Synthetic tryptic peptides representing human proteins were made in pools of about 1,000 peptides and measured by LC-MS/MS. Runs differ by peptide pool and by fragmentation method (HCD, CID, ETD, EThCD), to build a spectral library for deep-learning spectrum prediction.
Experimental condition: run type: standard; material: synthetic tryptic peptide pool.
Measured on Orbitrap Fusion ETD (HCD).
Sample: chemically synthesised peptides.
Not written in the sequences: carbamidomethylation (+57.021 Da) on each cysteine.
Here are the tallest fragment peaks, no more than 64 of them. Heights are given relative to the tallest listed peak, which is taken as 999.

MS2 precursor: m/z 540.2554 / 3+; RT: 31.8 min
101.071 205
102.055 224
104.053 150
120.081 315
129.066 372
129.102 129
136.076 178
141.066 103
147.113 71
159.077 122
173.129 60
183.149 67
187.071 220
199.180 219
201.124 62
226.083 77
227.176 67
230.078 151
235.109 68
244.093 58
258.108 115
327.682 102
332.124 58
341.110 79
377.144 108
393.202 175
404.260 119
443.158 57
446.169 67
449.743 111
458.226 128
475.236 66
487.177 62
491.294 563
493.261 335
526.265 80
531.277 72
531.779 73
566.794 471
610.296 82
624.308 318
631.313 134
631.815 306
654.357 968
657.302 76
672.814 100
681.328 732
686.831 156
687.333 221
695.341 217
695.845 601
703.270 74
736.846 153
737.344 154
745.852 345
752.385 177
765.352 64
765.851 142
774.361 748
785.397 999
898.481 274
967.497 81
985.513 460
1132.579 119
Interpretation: AGENDFSIMYSTRK (0.99)
Formula: C69H107N19O24S; Cleavages seen: 12 of 13; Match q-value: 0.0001; Precursor neutral mass: 1617.744 Da; Order taken from the database: T12-R13
Ion assignments: 147.11 = y1; 404.26 = y3; 491.29 = y4; 654.36 = y5; 327.68 = y5^2; 785.40 = y6; 393.20 = y6^2; 898.48 = y7; 449.74 = y7^2; 985.51 = y8; 493.26 = y8^2; 1132.58 = y9; 566.79 = y9^2; 624.31 = y10^2; 681.33 = y11^2; 745.85 = y12^2; 774.36 = y13^2; 129.07 = b2; 258.11 = b3; 487.18 = b5; 129.10 = y1-H2O; 967.50 = y8-H2O; 672.81 = y11-NH3^2; 737.34 = y12-NH3^2; 765.35 = y13-H2O^2; 765.85 = y13-NH3^2; 703.27 = b7-H2O; 101.07 = a2; 159.08 = int(GE-CO); 173.13 = int(SI-CO); 187.07 = int(GE); 201.12 = int(SI); 226.08 = int(EN-H2O); 230.08 = int(ND); 235.11 = int(FS); 244.09 = int(EN); 377.14 = int(NDF); 102.06 = Imm-E; 104.05 = Imm-M; 120.08 = Imm-F; 136.08 = Imm-Y